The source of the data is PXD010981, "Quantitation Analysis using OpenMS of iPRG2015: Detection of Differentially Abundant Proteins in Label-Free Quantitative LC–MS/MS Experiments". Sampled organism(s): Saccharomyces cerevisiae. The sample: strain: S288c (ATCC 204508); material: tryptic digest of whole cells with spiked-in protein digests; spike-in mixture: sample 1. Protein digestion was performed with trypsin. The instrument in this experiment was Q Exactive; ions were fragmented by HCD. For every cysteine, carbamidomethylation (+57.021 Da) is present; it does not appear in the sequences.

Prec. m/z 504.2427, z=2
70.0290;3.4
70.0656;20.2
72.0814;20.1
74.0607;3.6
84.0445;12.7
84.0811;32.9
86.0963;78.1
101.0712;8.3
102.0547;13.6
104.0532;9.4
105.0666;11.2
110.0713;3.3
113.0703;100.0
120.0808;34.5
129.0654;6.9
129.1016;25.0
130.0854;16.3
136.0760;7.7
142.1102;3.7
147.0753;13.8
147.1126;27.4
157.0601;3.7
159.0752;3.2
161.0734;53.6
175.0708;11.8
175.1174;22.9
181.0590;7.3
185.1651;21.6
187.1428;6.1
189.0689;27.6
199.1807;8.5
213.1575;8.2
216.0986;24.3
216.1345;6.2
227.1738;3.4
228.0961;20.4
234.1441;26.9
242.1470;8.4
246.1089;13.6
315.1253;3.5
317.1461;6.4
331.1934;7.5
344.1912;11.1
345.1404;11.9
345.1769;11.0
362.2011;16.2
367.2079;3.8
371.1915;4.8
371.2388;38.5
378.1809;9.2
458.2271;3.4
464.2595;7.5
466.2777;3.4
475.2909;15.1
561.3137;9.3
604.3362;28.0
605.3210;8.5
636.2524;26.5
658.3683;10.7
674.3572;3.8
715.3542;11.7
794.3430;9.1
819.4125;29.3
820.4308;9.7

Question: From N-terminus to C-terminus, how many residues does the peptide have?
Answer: The peptide has 9 residues.

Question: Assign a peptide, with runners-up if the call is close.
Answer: GMSQEIQSK
Match confidence: secure

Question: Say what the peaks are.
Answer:
Imm-L/I: 86.0963
a2: 161.0734
Imm-K-NH3: 84.0811
y7: 819.4125
y5: 604.3362
b2: 189.0689
y1: 147.1126
y2: 234.1441
y1-H2O: 129.1016
y1-NH3: 130.0854
y3: 362.2011
y4: 475.2909
Imm-E: 102.0547
Imm-E-H2O: 84.0445
int(SQE): 345.1404
y6-NH3: 715.3542
y3-H2O: 344.1912
y3-NH3: 345.1769
Imm-M: 104.0532
Imm-Q: 101.0712
y2-H2O: 216.1345
int(QEI): 371.1915
int(SQEI): 458.2271